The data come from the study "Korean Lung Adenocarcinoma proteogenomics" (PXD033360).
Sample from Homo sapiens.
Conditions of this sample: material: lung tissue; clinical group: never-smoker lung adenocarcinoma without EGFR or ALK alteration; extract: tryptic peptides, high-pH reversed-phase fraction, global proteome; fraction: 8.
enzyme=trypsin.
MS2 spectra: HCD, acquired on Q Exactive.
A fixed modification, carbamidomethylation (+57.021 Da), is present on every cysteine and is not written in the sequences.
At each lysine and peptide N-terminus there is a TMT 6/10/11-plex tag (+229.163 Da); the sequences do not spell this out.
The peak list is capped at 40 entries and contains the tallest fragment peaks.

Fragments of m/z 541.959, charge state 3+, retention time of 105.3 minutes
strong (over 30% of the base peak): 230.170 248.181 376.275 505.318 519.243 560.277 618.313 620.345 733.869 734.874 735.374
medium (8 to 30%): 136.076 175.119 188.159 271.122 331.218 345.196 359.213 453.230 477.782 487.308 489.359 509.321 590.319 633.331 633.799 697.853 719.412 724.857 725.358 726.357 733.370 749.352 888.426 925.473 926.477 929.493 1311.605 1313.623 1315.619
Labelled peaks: {"376.275": "y1", "505.318": "y2", "620.345": "y3", "719.412": "y4", "633.331": "y8++", "359.213": "b1", "519.243": "b2", "618.313": "b3", "749.352": "b4", "453.230": "b5++", "560.277": "b7++", "487.308": "y2-H2O", "888.426": "b5-NH3", "331.218": "a1", "590.319": "a3", "230.170": "cleaved tag"}
Peptide call: ECVMRVDEK, secure
Mods: only the fixed ones
Formula: C62[13C]8H120N16[15N]2O21S2
Calculated mass: 1622.8526 Da
Protein match: Talin-1 (TLN1, Q9Y490)
Protein positions: 335-343
Precursor neutral mass: 1622.855 Da